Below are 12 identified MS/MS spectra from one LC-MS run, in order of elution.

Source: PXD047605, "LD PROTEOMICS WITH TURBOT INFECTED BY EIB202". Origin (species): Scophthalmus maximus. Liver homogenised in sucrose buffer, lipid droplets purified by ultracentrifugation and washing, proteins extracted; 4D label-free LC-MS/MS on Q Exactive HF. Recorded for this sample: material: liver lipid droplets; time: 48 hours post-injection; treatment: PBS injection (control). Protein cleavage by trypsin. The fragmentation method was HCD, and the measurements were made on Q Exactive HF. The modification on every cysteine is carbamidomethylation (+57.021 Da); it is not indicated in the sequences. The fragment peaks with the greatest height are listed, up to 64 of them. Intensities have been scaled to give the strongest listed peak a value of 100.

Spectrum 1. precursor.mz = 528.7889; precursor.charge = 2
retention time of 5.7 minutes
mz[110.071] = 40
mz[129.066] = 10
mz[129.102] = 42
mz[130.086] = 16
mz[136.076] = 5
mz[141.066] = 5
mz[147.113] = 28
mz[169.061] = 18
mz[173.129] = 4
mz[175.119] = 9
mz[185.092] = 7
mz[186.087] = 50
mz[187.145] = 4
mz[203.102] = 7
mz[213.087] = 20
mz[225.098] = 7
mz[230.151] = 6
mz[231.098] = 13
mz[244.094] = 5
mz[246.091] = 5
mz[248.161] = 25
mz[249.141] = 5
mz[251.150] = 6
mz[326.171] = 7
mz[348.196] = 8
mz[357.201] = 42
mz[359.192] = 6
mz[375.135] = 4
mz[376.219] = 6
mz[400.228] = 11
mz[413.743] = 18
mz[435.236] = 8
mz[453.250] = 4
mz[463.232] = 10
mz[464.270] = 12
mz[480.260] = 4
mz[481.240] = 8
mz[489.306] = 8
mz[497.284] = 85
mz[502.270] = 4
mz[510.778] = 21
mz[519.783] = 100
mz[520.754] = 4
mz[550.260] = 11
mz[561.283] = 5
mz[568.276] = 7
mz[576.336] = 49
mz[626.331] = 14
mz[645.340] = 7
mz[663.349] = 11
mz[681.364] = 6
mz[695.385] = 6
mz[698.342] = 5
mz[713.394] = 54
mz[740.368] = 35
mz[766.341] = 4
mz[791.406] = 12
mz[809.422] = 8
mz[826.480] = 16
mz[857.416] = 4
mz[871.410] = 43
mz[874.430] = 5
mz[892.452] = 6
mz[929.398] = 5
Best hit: ETIHSIQTK (confidence 99%)
Labelled peaks:
mz,ion
147.113,y1
248.161,y2
376.219,y3
489.306,y4
576.336,y5
713.394,y6
357.201,y6^2+
826.480,y7
413.743,y7^2+
464.270,y8^2+
231.098,b2
481.240,b4
568.276,b5
681.364,b6
809.422,b7
129.102,y1-18
130.086,y1-17
230.151,y2-18
359.192,y3-17
695.385,y6-18
348.196,y6-18^2+
213.087,b2-18
326.171,b3-18
463.232,b4-18
550.260,b5-18
663.349,b6-18
791.406,b7-18
892.452,b8-18
203.102,a2
453.250,a4
519.783,p-18^2+
225.098,internal HS
251.150,internal IH
110.071,H immonium

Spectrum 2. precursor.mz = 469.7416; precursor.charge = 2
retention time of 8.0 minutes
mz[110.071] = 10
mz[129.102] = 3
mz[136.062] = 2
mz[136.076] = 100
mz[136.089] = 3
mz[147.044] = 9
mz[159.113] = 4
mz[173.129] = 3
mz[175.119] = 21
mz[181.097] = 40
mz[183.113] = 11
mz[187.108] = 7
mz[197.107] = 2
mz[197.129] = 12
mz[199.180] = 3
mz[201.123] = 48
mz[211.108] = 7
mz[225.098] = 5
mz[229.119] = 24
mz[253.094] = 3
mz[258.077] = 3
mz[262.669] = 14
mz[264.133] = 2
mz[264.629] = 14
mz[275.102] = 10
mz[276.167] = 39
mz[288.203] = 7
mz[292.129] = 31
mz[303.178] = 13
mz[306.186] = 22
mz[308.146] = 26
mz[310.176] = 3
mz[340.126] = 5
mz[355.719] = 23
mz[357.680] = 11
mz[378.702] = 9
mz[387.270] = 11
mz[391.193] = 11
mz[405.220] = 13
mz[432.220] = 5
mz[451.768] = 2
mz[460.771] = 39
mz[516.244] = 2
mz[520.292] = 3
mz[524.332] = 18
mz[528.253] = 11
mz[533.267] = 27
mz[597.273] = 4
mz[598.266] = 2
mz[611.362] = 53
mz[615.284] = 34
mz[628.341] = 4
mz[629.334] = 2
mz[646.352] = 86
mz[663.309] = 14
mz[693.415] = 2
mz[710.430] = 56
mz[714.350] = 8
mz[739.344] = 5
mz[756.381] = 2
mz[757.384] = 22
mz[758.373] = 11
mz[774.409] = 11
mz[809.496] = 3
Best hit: [-17.0265]-QIVSHDTR (confidence 90%); else YQLTEQR isolated at M+1 (confidence 5%)
The fragments do not clearly separate these candidates.
Labelled peaks, taking the likeliest candidate:
mz,ion
175.119,y1
276.167,y2
391.193,y3
528.253,y4
264.629,y4^2+
615.284,y5
308.146,y5^2+
714.350,y6
357.680,y6^2+
663.309,b6
597.273,y5-18
405.220,y7-18^2+
197.129,a2
340.126,internal SHD
110.071,H immonium
Likely also present: EVVSHVIR (2+), giving b2 229.119, y2 288.203, y3 387.270, y4 524.332, y5 611.362, y6 710.430, y7 809.496

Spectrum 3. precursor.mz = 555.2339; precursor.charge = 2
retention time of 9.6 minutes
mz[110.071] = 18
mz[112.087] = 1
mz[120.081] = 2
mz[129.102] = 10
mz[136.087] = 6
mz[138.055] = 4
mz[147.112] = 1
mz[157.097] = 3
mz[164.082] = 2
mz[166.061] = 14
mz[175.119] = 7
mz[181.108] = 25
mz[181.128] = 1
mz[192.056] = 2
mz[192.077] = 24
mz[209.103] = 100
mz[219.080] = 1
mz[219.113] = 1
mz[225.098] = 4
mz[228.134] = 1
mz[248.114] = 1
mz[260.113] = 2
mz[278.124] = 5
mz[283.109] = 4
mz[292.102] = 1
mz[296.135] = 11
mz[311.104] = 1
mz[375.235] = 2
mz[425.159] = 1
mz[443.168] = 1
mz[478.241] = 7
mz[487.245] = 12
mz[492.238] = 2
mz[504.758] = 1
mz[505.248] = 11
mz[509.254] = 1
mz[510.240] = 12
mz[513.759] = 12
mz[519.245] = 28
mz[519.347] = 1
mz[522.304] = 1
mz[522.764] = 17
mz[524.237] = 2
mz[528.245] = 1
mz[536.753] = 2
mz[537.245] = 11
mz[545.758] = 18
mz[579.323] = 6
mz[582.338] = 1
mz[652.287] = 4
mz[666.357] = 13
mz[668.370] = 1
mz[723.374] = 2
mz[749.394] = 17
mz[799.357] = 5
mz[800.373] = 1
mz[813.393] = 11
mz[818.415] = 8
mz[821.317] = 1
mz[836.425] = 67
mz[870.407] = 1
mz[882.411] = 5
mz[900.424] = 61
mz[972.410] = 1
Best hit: M[+15.9949]YFTDSSSR (confidence 90%)
Labelled peaks:
mz,ion
175.119,y1
652.287,y6
799.357,y7
311.104,b2
283.109,a2
112.087,R-17 immonium
120.081,F immonium
Likely also present: AHSM[+15.9949]SGFSLR (2+), giving b2 209.103, b3 296.135, y3 375.235, b4 443.168, y4 522.304, y5 579.323, y6 666.357, y7 813.393, y8 900.424

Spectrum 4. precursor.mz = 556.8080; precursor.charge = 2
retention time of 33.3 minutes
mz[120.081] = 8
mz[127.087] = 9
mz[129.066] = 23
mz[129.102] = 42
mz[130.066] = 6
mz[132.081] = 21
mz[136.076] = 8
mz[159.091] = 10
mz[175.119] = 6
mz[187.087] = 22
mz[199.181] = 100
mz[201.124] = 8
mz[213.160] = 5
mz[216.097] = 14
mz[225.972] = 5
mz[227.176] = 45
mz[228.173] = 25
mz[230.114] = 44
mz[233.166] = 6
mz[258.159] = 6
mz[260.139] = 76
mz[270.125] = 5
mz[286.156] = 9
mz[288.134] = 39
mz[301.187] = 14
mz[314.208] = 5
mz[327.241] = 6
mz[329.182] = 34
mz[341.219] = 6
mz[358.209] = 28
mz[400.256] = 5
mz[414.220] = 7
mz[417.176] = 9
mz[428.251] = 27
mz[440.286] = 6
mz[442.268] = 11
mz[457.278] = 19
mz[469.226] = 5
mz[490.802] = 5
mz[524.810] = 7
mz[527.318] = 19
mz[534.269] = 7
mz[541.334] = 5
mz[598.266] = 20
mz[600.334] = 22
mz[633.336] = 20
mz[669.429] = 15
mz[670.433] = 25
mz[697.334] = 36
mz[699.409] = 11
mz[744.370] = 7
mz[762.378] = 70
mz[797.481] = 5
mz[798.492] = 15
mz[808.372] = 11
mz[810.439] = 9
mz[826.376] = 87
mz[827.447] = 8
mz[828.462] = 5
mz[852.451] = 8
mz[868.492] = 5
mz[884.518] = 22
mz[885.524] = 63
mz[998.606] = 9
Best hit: VWQVPEGGLK (confidence 90%)
Labelled peaks:
mz,ion
600.334,y6
699.409,y7
827.447,y8
286.156,b2
414.220,b3
129.102,y1-18
810.439,y8-17
258.159,a2
159.091,W immonium
Likely also present: TWEVEM[+15.9949]FR (2+), giving y1 175.119, b2 288.134, b3 417.176, y3 469.226, y4 598.266, y5 697.334, y6 826.376

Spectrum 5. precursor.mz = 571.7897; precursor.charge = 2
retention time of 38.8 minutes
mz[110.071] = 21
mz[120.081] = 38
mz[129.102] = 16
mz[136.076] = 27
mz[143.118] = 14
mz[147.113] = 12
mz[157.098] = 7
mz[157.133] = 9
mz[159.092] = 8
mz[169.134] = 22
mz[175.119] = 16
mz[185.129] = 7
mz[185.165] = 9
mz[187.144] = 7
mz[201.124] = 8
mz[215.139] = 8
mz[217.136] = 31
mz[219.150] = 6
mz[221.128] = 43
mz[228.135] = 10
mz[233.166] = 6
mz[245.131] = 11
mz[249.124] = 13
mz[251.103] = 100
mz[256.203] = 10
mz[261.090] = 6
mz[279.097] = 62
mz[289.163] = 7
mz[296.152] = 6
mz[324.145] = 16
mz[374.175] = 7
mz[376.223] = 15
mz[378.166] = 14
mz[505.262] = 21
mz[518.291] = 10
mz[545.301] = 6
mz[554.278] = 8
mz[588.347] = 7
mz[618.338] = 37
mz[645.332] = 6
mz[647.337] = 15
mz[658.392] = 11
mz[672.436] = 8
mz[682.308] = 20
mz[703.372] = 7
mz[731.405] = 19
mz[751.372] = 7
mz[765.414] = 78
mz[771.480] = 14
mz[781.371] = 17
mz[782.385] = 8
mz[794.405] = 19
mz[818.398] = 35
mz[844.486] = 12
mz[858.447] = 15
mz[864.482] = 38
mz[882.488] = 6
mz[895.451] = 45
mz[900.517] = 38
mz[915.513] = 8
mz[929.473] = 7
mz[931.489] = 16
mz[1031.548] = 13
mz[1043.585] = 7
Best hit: DYVFLEGTAK (confidence 99%)
Labelled peaks:
mz,ion
147.113,y1
376.223,y4
505.262,y5
765.414,y7
864.482,y8
279.097,b2
378.166,b3
129.102,y1-18
201.124,y2-17
261.090,b2-18
251.103,a2
120.081,F immonium
136.076,Y immonium

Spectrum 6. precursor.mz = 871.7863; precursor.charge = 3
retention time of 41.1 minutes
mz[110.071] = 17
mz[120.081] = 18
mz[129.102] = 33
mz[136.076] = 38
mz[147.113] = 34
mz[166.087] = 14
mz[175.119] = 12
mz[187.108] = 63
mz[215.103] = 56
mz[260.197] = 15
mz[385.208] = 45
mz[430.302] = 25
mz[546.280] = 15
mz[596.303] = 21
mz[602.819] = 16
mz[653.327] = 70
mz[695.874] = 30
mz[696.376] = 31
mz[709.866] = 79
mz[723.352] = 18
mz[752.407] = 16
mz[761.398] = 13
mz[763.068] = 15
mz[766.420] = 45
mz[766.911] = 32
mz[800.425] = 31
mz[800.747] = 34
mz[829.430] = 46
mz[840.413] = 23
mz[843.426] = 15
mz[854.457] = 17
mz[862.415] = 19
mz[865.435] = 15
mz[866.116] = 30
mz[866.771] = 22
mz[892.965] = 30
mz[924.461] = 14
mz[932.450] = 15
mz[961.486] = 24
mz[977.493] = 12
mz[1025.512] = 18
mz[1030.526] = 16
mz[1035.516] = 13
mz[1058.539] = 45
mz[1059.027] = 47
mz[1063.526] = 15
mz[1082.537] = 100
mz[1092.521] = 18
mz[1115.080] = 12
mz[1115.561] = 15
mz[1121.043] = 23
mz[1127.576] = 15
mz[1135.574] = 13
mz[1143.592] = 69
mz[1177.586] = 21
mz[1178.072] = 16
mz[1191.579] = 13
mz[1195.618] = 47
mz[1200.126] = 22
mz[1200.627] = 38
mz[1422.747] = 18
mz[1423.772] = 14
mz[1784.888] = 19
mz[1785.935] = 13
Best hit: DVIGIGHHPHQNLIGTYSEDGLLK (confidence 99%)
Labelled peaks:
mz,ion
147.113,y1
260.197,y2
430.302,y4
761.398,y7
924.461,y8
1025.512,y9
1082.537,y10
1195.618,y11
1422.747,y13
1784.888,y16
892.965,y16^2+
961.486,y17^2+
1058.539,y19^2+
1115.080,y20^2+
1143.592,y21^2+
1200.126,y22^2+
800.425,y22^3+
215.103,b2
385.208,b4
829.430,b8
1063.526,b10
1191.579,b11
596.303,b11^2+
653.327,b12^2+
709.866,b13^2+
766.420,b14^2+
1092.521,b20^2+
1121.043,b21^2+
1177.586,b22^2+
129.102,y1-18
766.911,y14-18^2+
187.108,a2
866.116,p-17^3+
110.071,H immonium
136.076,Y immonium
1200.627,y22^2+ 13C

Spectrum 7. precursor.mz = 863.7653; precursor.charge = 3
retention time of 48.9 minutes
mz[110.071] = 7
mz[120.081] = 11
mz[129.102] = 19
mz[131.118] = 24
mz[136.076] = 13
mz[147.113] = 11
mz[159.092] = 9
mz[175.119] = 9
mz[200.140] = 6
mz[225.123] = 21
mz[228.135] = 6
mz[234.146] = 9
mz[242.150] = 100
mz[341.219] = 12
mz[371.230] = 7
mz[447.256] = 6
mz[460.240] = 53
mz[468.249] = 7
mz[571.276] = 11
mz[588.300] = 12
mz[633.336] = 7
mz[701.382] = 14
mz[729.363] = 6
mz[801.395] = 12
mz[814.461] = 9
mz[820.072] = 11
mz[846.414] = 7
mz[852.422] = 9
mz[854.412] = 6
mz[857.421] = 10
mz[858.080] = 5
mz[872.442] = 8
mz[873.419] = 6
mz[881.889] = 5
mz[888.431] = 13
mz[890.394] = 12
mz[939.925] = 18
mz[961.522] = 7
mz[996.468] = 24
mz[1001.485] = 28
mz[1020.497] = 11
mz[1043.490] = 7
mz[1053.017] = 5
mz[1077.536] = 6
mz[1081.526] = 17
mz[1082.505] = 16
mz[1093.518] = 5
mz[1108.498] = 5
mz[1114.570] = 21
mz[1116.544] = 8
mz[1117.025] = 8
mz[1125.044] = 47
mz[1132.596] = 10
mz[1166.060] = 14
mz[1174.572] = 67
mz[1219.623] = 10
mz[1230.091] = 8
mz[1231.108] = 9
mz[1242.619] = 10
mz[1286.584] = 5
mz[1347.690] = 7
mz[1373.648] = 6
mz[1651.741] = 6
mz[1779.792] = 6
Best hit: IQVSGLLVQDYSHEYSHWNSVK (confidence 99%)
Labelled peaks:
mz,ion
147.113,y1
447.256,y4
633.336,y5
857.421,y7
1020.497,y8
1286.584,y10
1373.648,y11
1651.741,y13
1779.792,y14
890.394,y14^2+
939.925,y15^2+
996.468,y16^2+
1053.017,y17^2+
1081.526,y18^2+
1125.044,y19^2+
1174.572,y20^2+
242.150,b2
341.219,b3
129.102,y1-18
881.889,y14-17^2+
1116.544,y19-17^2+
1166.060,y20-17^2+
1230.091,y21-17^2+
225.123,b2-17
468.249,b5-17
858.080,p-17^3+
200.140,internal QV-28
228.135,internal QV
371.230,internal SGLL
110.071,H immonium
136.076,Y immonium
159.092,W immonium
Likely also present: KISEDEVAEIQQSGNFLIQPESK (3+), giving y2 234.146, y4 460.240, y5 588.300, y6 701.382, b8 872.442, b9 1001.485, b10 1114.570, y10 1132.596, b11 1242.619, y12 1347.690

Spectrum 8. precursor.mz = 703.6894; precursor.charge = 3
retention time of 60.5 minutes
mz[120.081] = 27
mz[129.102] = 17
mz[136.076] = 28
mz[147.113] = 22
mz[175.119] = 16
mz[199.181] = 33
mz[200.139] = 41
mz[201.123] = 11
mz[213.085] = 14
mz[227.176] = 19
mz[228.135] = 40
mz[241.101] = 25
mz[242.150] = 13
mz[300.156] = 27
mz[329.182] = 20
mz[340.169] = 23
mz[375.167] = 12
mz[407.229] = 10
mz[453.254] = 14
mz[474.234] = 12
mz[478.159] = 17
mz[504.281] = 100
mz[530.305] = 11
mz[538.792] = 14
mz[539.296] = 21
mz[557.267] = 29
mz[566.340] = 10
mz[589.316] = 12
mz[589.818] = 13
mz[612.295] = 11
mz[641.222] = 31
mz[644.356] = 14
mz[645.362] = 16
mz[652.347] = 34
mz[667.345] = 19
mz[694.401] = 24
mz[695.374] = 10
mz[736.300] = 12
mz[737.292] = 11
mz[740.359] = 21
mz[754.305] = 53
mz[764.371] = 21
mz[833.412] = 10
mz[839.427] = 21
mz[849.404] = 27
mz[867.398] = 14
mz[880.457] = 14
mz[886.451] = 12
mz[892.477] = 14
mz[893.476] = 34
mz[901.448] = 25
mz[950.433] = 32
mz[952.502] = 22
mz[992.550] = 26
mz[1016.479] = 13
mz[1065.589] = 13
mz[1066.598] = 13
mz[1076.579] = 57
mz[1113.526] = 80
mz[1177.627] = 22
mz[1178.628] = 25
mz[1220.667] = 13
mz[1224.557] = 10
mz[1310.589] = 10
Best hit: ILPYNVVCSLGESM[+15.9949]LNQR (confidence 90%)
Labelled peaks:
mz,ion
175.119,y1
530.305,y4
764.371,y6
950.433,y8
1310.589,y11
227.176,b2
199.181,a2
136.076,Y immonium
Likely also present: DSQM[+15.9949]YLIQPDSFYPPYK (3+), giving y1 147.113, y3 407.229, b4 478.159, y4 504.281, b5 641.222, y5 667.345, b6 754.305, b7 867.398, y7 901.448, y8 1016.479, y9 1113.526

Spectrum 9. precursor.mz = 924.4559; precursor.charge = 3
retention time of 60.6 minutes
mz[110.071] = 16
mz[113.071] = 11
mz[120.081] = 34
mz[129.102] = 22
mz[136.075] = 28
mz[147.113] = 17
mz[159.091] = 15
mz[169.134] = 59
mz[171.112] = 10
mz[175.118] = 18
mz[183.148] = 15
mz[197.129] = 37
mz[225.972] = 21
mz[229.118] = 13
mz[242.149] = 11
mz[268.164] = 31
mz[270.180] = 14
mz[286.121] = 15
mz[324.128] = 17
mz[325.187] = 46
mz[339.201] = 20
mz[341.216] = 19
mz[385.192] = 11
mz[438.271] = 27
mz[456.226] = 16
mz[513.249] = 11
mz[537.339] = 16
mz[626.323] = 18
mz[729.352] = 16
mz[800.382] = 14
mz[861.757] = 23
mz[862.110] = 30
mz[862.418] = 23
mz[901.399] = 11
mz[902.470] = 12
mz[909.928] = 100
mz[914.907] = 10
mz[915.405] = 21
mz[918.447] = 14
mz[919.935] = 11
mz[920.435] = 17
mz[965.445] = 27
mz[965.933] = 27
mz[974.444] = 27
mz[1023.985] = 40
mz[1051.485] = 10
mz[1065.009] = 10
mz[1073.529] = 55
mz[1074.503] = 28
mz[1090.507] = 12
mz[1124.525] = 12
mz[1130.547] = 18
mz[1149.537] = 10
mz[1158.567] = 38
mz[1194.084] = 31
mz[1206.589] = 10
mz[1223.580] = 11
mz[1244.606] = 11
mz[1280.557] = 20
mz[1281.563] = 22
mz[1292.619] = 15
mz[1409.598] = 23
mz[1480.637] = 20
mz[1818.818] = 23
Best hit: GMPVAGIVVEPIQAEGGDNHASSNFFK (confidence 99%)
Labelled peaks:
mz,ion
147.113,y1
729.352,y6
800.382,y7
1051.485,y9
1280.557,y12
1409.598,y13
1480.637,y14
1818.818,y17
909.928,y17^2+
974.444,y18^2+
1023.985,y19^2+
1073.529,y20^2+
1158.567,y22^2+
1194.084,y23^2+
286.121,b3
385.192,b4
456.226,b5
513.249,b6
626.323,b7
129.102,y1-18
920.435,y8-17
901.399,y17-17^2+
965.445,y18-18^2+
965.933,y18-17^2+
1065.009,y20-17^2+
918.447,p-18^3+
169.134,internal PV-28
171.112,internal VA
197.129,internal PV
229.118,internal VE
242.149,internal IQ
268.164,internal PVA
270.180,internal GIV
325.187,internal PVAG
339.201,internal PIQ
341.216,internal VAGI
438.271,internal PVAGI
537.339,internal PVAGIV
110.071,H immonium
120.081,F immonium
1281.563,y12 13C

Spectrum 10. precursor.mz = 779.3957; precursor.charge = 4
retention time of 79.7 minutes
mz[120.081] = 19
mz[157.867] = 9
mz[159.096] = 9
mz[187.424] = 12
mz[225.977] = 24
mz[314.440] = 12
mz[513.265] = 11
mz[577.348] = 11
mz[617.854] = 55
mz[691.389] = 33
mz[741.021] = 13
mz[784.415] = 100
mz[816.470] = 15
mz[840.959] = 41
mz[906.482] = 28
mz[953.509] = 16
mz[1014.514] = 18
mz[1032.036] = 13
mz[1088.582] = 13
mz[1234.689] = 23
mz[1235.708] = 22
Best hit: QKDLLEQTMSEMIGEFPALHQTIVAER (confidence 90%)
Labelled peaks:
mz,ion
816.470,y7
953.509,y8
1234.689,y11
617.854,y11^2+
691.389,y12^2+
784.415,y14^2+
840.959,y15^2+
906.482,y16^2+
1014.514,y18^2+
120.081,b2-18^2+

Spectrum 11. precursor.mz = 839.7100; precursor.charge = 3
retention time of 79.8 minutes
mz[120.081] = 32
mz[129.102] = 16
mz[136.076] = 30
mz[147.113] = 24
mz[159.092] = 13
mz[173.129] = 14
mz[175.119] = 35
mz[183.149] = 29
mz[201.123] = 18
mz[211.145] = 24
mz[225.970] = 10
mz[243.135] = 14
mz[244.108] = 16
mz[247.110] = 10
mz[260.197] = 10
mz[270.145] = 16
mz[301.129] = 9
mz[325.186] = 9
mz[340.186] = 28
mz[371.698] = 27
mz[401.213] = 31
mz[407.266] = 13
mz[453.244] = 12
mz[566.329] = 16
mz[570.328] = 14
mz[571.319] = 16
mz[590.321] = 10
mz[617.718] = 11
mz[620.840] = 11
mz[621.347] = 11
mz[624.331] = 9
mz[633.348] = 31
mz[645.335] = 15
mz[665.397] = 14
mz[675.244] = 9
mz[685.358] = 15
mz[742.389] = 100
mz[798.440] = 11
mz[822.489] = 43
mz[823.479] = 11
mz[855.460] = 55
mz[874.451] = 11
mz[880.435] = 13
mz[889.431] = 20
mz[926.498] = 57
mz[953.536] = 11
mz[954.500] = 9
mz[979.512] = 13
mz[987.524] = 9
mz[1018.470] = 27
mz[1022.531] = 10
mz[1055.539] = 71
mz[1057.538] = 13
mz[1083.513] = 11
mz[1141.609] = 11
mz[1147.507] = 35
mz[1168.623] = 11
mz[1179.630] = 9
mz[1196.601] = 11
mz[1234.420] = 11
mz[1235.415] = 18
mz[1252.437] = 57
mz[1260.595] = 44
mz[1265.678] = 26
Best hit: GWGAEM[+15.9949]NCDTNPLEAGLDYFIK (confidence 99%)
Labelled peaks:
mz,ion
147.113,y1
260.197,y2
407.266,y3
570.328,y4
685.358,y5
798.440,y6
855.460,y7
926.498,y8
1055.539,y9
1168.623,y10
1265.678,y11
633.348,y11^2+
244.108,b2
301.129,b3
1252.437,b11
129.102,y1-18
624.331,y11-18^2+
1234.420,b11-18
1235.415,b11-17
325.186,internal NPL
340.186,internal PLE
120.081,F immonium
136.076,Y immonium
159.092,W immonium
Likely also present: LSSIASTDVLATVLEEM[+15.9949]PPFPER (3+), giving y1 175.119, b2 201.123, y3 401.213, y5 645.335, y6 742.389, b9 874.451, y8 1018.470, y9 1147.507, y10 1260.595

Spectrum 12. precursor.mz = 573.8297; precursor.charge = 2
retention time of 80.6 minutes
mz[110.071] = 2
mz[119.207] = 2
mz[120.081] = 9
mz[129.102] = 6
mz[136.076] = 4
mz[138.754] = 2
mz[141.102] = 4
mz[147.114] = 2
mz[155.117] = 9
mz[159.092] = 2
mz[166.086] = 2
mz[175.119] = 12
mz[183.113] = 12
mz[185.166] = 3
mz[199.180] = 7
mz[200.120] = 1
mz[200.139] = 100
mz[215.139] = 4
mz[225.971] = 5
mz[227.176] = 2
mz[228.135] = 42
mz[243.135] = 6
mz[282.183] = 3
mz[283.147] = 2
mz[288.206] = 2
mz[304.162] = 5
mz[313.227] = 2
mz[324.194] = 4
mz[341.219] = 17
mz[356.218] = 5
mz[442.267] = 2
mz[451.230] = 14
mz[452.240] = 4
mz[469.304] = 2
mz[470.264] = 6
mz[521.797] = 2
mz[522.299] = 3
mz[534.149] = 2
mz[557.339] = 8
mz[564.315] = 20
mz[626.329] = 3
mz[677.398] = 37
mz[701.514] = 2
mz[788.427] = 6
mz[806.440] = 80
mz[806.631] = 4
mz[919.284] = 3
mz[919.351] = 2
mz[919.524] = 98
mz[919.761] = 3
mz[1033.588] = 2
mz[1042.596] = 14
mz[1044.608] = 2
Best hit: NLLELLFER (confidence 99%)
Labelled peaks:
mz,ion
175.119,y1
304.162,y2
451.230,y3
564.315,y4
677.398,y5
806.440,y6
919.524,y7
228.135,b2
341.219,b3
470.264,b4
788.427,y6-18
324.194,b3-17
200.139,a2
313.227,a3
442.267,a4
199.180,internal LL-28
215.139,internal LE-28
227.176,internal LL
243.135,internal LE
356.218,internal LLE
469.304,internal LLEL
120.081,F immonium